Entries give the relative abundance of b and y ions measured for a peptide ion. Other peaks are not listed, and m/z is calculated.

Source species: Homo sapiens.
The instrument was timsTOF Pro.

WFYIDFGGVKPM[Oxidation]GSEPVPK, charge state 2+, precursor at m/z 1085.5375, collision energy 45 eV
244.166:46(y(2)) 334.155:20(b(2)) 343.234:16(y(3))
440.287:23(y(4)) 497.218:10(b(3)) 610.302:15(b(4))
656.361:36(y(6)) 725.329:21(b(5)) 860.418:12(y(8))
929.419:16(b(7)) 957.471:25(y(9)) 986.441:17(b(8))
1085.509:28(b(9)) 1085.566:100(y(10)) 1213.604:4(b(10))
1298.677:4(y(13))

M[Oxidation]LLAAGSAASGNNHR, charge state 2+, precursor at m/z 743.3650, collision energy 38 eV
261.127:66(b(2)) 374.211:62(b(3)) 445.248:62(b(4))
516.285:46(b(5)) 540.264:25(y(4)) 597.285:37(y(5))
660.339:22(b(7)) 684.317:100(y(6)) 755.354:38(y(7))
802.413:47(b(9)) 826.391:12(y(8)) 913.423:31(y(9))
970.445:58(y(10)) 1041.482:40(y(11)) 1112.519:46(y(12))
1225.603:52(y(13))

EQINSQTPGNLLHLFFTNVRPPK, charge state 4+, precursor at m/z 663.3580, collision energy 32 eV
244.166:64(y(2)) 258.108:100(b(2)) 341.218:98(y(3))
406.243:62(y(7) 2+) 479.777:63(y(8) 2+) 497.319:80(y(4))
553.311:66(y(9) 2+) 572.267:11(b(5)) 710.431:20(y(6))
811.478:34(y(7)) 848.488:45(y(14) 2+) 876.999:55(y(15) 2+)
925.525:73(y(16) 2+) 958.547:57(y(8)) 976.049:9(y(17) 2+)
1069.491:50(b(10)) 1105.615:35(y(9)) 1140.616:19(y(20) 2+)
1182.575:50(b(11)) 1218.699:53(y(10)) 1355.758:25(y(11))

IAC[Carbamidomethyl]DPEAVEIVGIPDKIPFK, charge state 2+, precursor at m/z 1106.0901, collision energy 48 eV
391.234:88(y(3)) 460.186:100(b(4)) 504.318:63(y(4))
557.239:62(b(5)) 632.413:40(y(5)) 686.281:23(b(6))
747.440:48(y(6)) 757.319:70(b(7)) 844.493:53(y(7))
856.387:46(b(8)) 957.577:45(y(8)) 985.430:12(b(9))
1014.598:23(y(9)) 1098.514:34(b(10)) 1113.667:21(y(10))
1197.582:24(b(11)) 1367.688:60(b(13))

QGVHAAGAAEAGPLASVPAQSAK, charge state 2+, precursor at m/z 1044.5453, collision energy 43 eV
422.215:43(b(4)) 493.252:63(b(5)) 504.278:59(y(5))
564.289:40(b(6)) 601.330:59(y(6)) 621.310:41(b(7))
692.347:78(b(8)) 763.385:11(b(9)) 787.431:28(y(8))
858.468:15(y(9)) 963.464:52(b(11)) 1020.486:100(b(12))
1125.626:29(y(12)) 1396.743:56(y(15)) 1467.780:32(y(16))
1487.760:60(b(17)) 1524.802:31(y(17))

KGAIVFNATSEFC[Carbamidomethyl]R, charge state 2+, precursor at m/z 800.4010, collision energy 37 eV
257.161:100(b(3)) 335.150:32(y(2)) 370.245:43(b(4))
469.313:83(b(5)) 482.218:49(y(3)) 611.261:22(y(4))
616.382:35(b(6)) 698.293:26(y(5)) 799.340:46(y(6))
801.462:9(b(8)) 870.377:57(y(7)) 902.509:43(b(9))
984.420:63(y(8)) 1118.584:29(b(11)) 1131.489:57(y(9))
1230.557:48(y(10)) 1343.641:40(y(11))

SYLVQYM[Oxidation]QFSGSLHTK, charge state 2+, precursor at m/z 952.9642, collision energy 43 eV
248.160:40(y(2)) 251.103:48(b(2)) 364.187:100(b(3))
385.219:30(y(3)) 463.255:36(b(4)) 498.303:29(y(4))
585.336:13(y(5)) 591.314:53(b(5)) 642.357:22(y(6))
729.389:22(y(7)) 754.377:23(b(6)) 876.457:40(y(8))
901.412:6(b(7)) 1004.516:5(y(9)) 1151.551:24(y(10))
1176.539:25(b(9)) 1263.571:14(b(10)) 1314.615:25(y(11))
1442.673:29(y(12)) 1541.742:12(y(13))

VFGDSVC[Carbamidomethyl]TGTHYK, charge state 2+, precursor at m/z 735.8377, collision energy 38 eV
247.144:71(b(2)) 304.166:52(b(3)) 310.176:73(y(2))
447.235:80(y(3)) 506.225:41(b(5)) 548.283:56(y(4))
605.293:42(b(6)) 605.304:48(y(5)) 706.352:100(y(6))
866.371:94(b(8)) 866.383:54(y(7)) 923.393:69(b(9))
965.451:24(y(8)) 1052.483:72(y(9)) 1167.510:59(y(10))
1224.531:42(y(11)) 1324.563:41(b(12)) 1371.600:66(y(12))